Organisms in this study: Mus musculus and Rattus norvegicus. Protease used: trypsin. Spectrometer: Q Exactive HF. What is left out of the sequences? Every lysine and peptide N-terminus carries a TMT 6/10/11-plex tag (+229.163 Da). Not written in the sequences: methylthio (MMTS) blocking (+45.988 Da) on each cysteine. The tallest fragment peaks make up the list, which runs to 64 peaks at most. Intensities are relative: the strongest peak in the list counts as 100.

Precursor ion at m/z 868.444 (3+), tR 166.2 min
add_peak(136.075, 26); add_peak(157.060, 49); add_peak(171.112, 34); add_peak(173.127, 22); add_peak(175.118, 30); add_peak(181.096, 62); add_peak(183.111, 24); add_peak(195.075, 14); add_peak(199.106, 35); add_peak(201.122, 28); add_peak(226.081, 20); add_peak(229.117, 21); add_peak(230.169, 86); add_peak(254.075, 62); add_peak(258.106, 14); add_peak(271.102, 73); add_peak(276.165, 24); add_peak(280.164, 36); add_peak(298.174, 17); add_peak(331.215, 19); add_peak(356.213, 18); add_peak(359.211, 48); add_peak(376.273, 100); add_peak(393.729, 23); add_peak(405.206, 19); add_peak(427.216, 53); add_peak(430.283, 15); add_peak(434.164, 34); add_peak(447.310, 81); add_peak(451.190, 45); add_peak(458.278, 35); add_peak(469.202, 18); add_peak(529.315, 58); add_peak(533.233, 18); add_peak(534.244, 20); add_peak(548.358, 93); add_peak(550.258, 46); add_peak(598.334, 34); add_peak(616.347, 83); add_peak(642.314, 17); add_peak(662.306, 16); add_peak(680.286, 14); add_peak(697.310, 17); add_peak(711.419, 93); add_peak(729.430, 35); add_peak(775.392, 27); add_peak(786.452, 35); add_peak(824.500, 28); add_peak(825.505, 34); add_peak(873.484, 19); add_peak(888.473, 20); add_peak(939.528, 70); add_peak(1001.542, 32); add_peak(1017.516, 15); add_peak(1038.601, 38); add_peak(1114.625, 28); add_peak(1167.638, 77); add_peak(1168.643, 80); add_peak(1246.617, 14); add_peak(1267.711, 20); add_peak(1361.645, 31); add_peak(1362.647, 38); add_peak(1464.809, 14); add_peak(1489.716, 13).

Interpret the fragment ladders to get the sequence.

The precursor, m/z 868.444 with charge state 3+, has neutral mass 2602.310 Da.

The y series is read from the C-terminus and starts from water plus a proton (19.018):
y1 175.118: +156.100 = R
y2 276.165: +101.047 = T
y3 405.206: +129.041 = E
y4 534.244: +129.038 = E
y5 662.306: +128.062 = Q
y6 775.392: +113.086 = L/I
y7 888.473: +113.081 = L/I
y8 1017.516: +129.043 = E
y10 1246.617: +229.101 = a gap (could be Q + T, in either order)
y11 1361.645: +115.028 = D
y12 1489.716: +128.071 = Q
From the end of the y ladder to the whole peptide (MH+): 1113.60 = a stretch of undetermined residues

The b ladder begins at 1.007 (a proton) and is read from the N-terminus:
b1 359.211: +358.204 = E with the terminal +229.16
b2 458.278: +99.067 = V
b3 529.315: +71.037 = A
b4 616.347: +87.032 = S
b5 729.430: +113.083 = L/I
b6 786.452: +57.022 = G
b7 873.484: +87.032 = S
b8 1001.542: +128.058 = Q
b9 1114.625: +113.083 = L/I

Putting the steps together: EVASLGSQLQD(229.101 Da)ELLQEETR. This is not a full sequence. L = Leu or Ile.

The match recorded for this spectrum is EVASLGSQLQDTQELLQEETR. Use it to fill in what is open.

229.101 = TQ (calculated 229.106)
Total: 2602.329 Da calculated, 2602.310 Da from the precursor.

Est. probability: 0.99
What each peak is: {"175.118": "y1+", "230.169": "cleaved tag", "276.165": "y2+", "331.215": "a1+", "356.213": "internal ELL", "359.211": "b1+", "405.206": "y3+", "430.283": "a2+", "458.278": "b2+", "529.315": "b3+", "534.244": "y4+", "598.334": "b4-H2O+", "616.347": "b4+", "662.306": "y5+", "711.419": "b5-H2O+", "729.430": "b5+", "775.392": "y6+", "786.452": "b6+", "873.484": "b7+", "888.473": "y7+", "1001.542": "b8+", "1017.516": "y8+", "1114.625": "b9+", "1246.617": "y10+", "1361.645": "y11+", "1362.647": "y11+ isotope", "1489.716": "y12+"}